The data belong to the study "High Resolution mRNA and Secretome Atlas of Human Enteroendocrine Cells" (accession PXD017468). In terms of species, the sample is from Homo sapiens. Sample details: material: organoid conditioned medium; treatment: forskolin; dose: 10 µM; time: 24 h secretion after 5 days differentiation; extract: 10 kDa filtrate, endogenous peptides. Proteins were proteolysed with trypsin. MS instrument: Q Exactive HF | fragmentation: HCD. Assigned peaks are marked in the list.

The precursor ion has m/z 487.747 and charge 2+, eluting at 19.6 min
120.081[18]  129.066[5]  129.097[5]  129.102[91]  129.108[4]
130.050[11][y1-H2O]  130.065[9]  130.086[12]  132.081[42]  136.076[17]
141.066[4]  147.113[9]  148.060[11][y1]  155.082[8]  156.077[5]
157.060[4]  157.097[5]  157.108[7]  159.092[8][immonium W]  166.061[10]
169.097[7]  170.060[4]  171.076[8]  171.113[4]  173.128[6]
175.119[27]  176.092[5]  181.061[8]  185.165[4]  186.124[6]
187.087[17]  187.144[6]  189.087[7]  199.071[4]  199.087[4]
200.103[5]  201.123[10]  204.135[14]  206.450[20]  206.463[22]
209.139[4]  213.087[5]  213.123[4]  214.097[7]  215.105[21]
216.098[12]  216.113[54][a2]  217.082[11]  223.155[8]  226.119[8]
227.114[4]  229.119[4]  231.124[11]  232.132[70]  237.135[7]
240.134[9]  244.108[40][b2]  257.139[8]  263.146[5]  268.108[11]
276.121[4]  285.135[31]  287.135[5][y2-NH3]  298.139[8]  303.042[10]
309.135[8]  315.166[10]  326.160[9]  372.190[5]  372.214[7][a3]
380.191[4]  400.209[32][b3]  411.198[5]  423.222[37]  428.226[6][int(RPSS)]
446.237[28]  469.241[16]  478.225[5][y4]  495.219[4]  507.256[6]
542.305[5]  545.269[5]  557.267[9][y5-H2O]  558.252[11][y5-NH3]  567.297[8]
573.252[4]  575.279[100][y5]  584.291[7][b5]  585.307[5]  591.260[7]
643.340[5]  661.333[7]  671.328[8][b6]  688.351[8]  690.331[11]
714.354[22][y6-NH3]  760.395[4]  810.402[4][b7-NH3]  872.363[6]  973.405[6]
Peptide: GWRPSSRE, 99%
Modifications: none | Elemental formula: C41H63N15O13 | Theoretical neutral mass: 973.4730 Da | Matched intensity: 27% | Protein match: Chromogranin-A (CHGA, P10645) | Neutral mass: 973.479 Da | Order not fixed by the main ion series: G1-W2